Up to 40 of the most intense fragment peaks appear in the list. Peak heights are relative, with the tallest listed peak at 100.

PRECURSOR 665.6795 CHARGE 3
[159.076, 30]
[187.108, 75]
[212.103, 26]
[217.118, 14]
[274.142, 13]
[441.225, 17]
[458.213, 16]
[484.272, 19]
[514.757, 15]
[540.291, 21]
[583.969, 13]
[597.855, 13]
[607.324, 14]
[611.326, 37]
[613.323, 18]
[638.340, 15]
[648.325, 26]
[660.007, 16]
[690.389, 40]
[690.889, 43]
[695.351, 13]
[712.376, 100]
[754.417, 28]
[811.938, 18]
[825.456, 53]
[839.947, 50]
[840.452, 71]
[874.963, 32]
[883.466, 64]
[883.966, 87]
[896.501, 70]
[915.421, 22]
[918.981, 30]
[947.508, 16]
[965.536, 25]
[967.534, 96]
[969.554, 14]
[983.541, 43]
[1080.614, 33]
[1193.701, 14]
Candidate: ASASGNQGELIAAITAVHER
Certainty: 99%
PTMs: none | Formula: C83H139N27O30 | Theoretical neutral mass: 1994.0181 Da | Cleavages seen: 14 of 19 | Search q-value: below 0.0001 | Protein's organism: Ferrimicrobium acidiphilum | Observed mass: 1994.017 Da
Explained peaks:
[159.076, 30] <b2>
[187.108, 75] <?>
[212.103, 26] <b3-H2O>
[217.118, 14] <?>
[274.142, 13] <?>
[441.225, 17] <y3>
[458.213, 16] <?>
[484.272, 19] <y9²⁺>
[514.757, 15] <?>
[540.291, 21] <y4>
[583.969, 13] <?>
[597.855, 13] <?>
[607.324, 14] <?>
[611.326, 37] <y5>
[613.323, 18] <?>
[638.340, 15] <?>
[648.325, 26] <?>
[660.007, 16] <parent-NH3³⁺>
[690.389, 40] <y13²⁺>
[690.889, 43] <y13²⁺ iso1>
[695.351, 13] <y6-NH3>
[712.376, 100] <y6>
[754.417, 28] <y14²⁺>
[811.938, 18] <?>
[825.456, 53] <y7>
[839.947, 50] <y16²⁺>
[840.452, 71] <y16²⁺ iso1>
[874.963, 32] <y17-NH3²⁺>
[883.466, 64] <y17²⁺>
[883.966, 87] <y17²⁺ iso1>
[896.501, 70] <y8>
[915.421, 22] <b10>
[918.981, 30] <y18²⁺>
[947.508, 16] <?>
[965.536, 25] <?>
[967.534, 96] <y9>
[969.554, 14] <?>
[983.541, 43] <?>
[1080.614, 33] <y10>
[1193.701, 14] <y11>

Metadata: organism=Ferrimicrobium acidiphilum DSM 19497. The sample: strain: DSM 19497; material: cells. The proteins had been digested by trypsin. The instrument in this experiment was Orbitrap Fusion; ions were fragmented by HCD.